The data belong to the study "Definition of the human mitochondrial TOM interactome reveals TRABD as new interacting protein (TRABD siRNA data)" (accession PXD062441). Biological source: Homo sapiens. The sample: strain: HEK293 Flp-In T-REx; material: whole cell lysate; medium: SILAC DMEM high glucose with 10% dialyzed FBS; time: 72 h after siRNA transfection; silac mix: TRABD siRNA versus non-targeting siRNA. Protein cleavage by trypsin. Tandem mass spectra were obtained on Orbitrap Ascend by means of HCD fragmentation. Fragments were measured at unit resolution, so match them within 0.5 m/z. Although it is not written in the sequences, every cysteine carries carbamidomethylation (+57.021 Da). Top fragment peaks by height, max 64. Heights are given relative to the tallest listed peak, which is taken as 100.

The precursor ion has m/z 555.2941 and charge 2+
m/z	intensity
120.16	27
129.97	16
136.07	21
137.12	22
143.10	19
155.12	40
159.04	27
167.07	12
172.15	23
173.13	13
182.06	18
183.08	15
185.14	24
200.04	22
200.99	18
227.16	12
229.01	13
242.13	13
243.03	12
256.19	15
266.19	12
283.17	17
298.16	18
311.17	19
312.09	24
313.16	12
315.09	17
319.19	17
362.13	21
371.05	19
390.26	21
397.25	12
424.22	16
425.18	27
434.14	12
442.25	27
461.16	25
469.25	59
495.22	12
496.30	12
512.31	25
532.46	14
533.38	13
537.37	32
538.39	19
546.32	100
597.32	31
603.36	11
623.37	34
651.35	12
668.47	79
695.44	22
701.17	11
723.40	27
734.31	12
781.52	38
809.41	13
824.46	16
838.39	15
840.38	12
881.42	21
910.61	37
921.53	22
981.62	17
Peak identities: 155.12 = y1; 283.17 = y2; 469.25 = y3; 597.32 = y4; 668.47 = y5; 781.52 = y6; 910.61 = y7; 981.62 = y8; 200.04 = b2; 442.25 = b4; 137.12 = y1-H2O; 266.19 = y2-NH3; 651.35 = y5-NH3; 182.06 = b2-H2O; 311.17 = b3-H2O; 312.09 = b3-NH3; 424.22 = b4-H2O; 425.18 = b4-NH3; 495.22 = b5-H2O; 623.37 = b6-H2O; 809.41 = b7-H2O; 172.15 = a2; 546.32 = p-H2O++; 159.04 = imm. W
Peptide matches:
1) QAELAQWQK(+8) - very strong
Formula: C43[13C]6H76N12[15N]2O15
Mass error: -1.8 ppm
Explained intensity: 51%
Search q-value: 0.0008
Source protein: Cytochrome c oxidase assembly factor 3 homolog, mitochondrial (COA3, Q9Y2R0)
Location: 40-48
Taxon: Homo sapiens